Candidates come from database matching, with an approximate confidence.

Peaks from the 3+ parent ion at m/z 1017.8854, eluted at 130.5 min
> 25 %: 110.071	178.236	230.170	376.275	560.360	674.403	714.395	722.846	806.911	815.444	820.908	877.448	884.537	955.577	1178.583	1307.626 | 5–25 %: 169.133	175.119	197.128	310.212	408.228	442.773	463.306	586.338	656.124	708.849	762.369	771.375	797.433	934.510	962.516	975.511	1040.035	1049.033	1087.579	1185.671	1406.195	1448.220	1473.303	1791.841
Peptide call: (tmt)-DQLQTFSEEHPVLLTEAPLNPSK(tmt) [99%]
Theoretical neutral mass: 3050.6330 Da
Bonds covered: 17 of 22
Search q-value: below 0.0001
From protein: Actin related protein 1B (ACTR1B, A0ABI7XC35)
Neutral mass: 3050.634 Da
Ion assignments:
mz,ion
376.275,y1
463.306,y2
560.360,y3
674.403,y4
884.537,y6
442.773,y6 2+
955.577,y7
1185.671,y9
586.338,b3
714.395,b4
815.444,b5
962.516,b6
1178.583,b8
1307.626,b9
722.846,b10 2+
771.375,b11 2+
820.908,b12 2+
877.448,b13 2+
1049.033,b16 2+
797.433,b5-H2O
762.369,b11-H2O 2+
975.511,b15-H2O 2+
1040.035,b16-H2O 2+
169.133,internal PV-CO
197.128,internal PV
310.212,internal PVL
110.071,immonium H
230.170,intact tag

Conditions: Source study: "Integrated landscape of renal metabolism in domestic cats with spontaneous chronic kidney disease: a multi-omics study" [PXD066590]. Species: Felis catus. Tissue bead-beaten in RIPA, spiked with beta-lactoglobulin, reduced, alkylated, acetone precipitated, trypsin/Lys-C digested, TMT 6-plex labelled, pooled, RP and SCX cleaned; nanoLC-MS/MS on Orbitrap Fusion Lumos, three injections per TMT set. Conditions of this sample: material: kidney cortex. The digest was prepared with trypsin. The mass spectrometer used for acquisition was Orbitrap Fusion Lumos.